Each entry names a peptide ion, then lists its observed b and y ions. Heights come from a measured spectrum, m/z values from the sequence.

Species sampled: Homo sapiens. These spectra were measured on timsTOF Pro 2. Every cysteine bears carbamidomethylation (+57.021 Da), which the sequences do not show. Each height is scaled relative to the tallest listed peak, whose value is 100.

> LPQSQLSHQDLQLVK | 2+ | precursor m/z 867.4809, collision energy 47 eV
487.324[35.4] y4
554.293[38.4] b5
600.408[79.2] y5
667.377[62.8] b6
715.435[26.8] y6
980.552[32.9] y8
1019.527[100.0] b9
1067.584[23.2] y9
1134.554[39.0] b10
1180.668[95.8] y10
1247.638[29.3] b11
1375.696[37.2] b12
1523.818[38.4] y13
1587.849[39.6] b14

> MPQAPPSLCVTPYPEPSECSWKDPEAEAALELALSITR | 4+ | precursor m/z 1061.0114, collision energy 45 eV
389.251[35.0] y3
428.196[52.5] b4
476.283[99.4] y4
589.367[78.8] y5
660.404[46.9] y6
709.334[90.6] b7
773.488[100.0] y7
822.418[57.5] b8
902.531[63.1] y8
982.448[53.8] b9
1007.036[61.9] y18 2+
1015.615[55.0] y9
1081.517[8.1] b10
1086.652[68.1] y10
1157.689[44.4] y11
1182.565[45.0] b11
1400.179[11.2] y25 2+
1442.681[16.9] b13
1542.675[35.6] b27 2+
1580.761[46.2] y28 2+

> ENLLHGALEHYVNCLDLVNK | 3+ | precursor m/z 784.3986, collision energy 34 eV
261.156[89.7] y2
357.177[68.5] b3
360.224[51.1] y3
473.308[42.4] y4
537.784[48.9] y9 2+
557.786[73.4] b10 2+
607.320[67.4] b5
639.317[90.8] b11 2+
664.341[39.7] b6
688.852[87.0] b12 2+
701.419[53.3] y6
735.378[30.4] b7
745.873[73.9] b13 2+
861.450[51.6] y7
872.938[26.1] y15 2+
939.944[56.5] b16 2+
941.467[100.0] y16 2+
975.493[53.8] y8
977.505[12.0] b9
996.486[50.0] b17 2+
998.009[30.4] y17 2+
1046.020[92.9] b18 2+
1054.552[57.6] y18 2+
1074.561[66.3] y9
1237.625[12.5] y10
1503.726[17.4] y12

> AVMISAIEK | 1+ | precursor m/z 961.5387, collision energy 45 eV
389.239[16.5] y3
415.237[46.8] b4
460.277[100.0] y4
502.269[72.8] b5
547.309[47.5] y5
573.307[44.9] b6

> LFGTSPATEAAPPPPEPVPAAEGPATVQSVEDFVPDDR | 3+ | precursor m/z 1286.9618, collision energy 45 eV
419.229[85.3] b4
502.226[100.0] y4
601.294[63.6] y5
775.398[84.5] b8
866.413[78.3] y16 2+
904.441[36.4] b9
975.478[41.1] b10
992.432[68.2] y8
1046.515[55.8] b11
1050.498[93.0] y20 2+
1143.568[18.6] b12
1148.558[82.2] y22 2+
1178.532[68.2] y10
1240.621[14.7] b13
1407.185[62.8] y27 2+
1563.769[38.8] b16
1628.786[7.0] y32 2+

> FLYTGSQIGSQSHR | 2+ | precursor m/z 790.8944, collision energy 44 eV
261.160[53.8] b2
399.210[51.1] y3
424.223[28.3] b3
582.292[100.0] b5
614.300[40.8] y5
671.322[61.4] y6
784.406[47.3] y7
797.383[43.5] b7
912.465[51.6] y8
999.497[6.0] y9
1056.518[33.7] y10
1157.566[28.3] y11

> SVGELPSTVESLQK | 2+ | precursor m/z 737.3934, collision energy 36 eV
187.108[3.0] b2
244.129[1.5] b3
275.171[3.2] y2
373.172[38.7] b4
388.255[6.4] y3
475.287[14.5] y4
486.256[22.2] b5
583.309[2.4] b6
604.330[10.4] y5
670.341[2.8] b7
703.398[8.8] y6
771.388[3.0] b8
804.446[4.5] y7
870.457[1.9] b9
891.478[15.5] y8
988.531[100.0] y9
999.499[1.9] b10
1086.531[3.1] b11
1101.615[13.2] y10
1199.615[2.0] b12
1230.658[6.1] y11
1287.679[6.5] y12